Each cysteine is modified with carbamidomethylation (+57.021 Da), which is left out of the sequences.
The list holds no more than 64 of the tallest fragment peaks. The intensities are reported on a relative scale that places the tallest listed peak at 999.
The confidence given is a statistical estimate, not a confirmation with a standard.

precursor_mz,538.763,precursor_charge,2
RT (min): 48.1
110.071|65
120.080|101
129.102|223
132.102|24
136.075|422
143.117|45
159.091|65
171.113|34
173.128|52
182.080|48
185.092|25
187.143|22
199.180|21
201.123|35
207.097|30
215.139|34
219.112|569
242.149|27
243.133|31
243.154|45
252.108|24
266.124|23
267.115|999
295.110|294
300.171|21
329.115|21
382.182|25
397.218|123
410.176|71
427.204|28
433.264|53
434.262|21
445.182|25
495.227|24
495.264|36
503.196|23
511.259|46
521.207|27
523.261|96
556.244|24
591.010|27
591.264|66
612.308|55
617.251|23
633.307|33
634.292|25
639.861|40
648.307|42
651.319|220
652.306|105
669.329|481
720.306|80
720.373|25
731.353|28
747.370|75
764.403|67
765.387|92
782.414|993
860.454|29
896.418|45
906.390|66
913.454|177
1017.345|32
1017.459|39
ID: YMLGTNHQL - almost certain
Chemical formula: C47H73N13O14S; Intensity explained: 66%; Bond coverage: 7 of 8; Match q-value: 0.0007; From protein: Protein DOP1B (DOP1B, Q9Y3R5); Neutral mass: 1075.511 Da; Order not fixed by the main ion series: H7-Q8
Explained peaks: 132.102 = y1 | 397.218 = y3 | 511.259 = y4 | 612.308 = y5 | 669.329 = y6 | 782.414 = y7 | 913.454 = y8 | 295.110 = b2 | 242.149 = y2-H2O | 243.133 = y2-NH3 | 651.319 = y6-H2O | 652.306 = y6-NH3 | 764.403 = y7-H2O | 765.387 = y7-NH3 | 896.418 = y8-NH3 | 267.115 = a2 | 143.117 = internal-LG-CO | 171.113 = internal-LG | 252.108 = internal-NH | 266.124 = internal-HQ | 410.176 = internal-GTNH | 110.071 = imm H | 136.075 = imm Y

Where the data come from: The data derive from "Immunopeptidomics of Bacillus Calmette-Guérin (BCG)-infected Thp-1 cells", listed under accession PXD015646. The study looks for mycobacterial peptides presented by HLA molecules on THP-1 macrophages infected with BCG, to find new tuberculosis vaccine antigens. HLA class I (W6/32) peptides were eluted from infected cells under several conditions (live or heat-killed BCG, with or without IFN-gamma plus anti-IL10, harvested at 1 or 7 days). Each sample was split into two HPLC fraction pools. Which protease was used? None; the peptides were measured undigested. Data acquired on Orbitrap Fusion Lumos.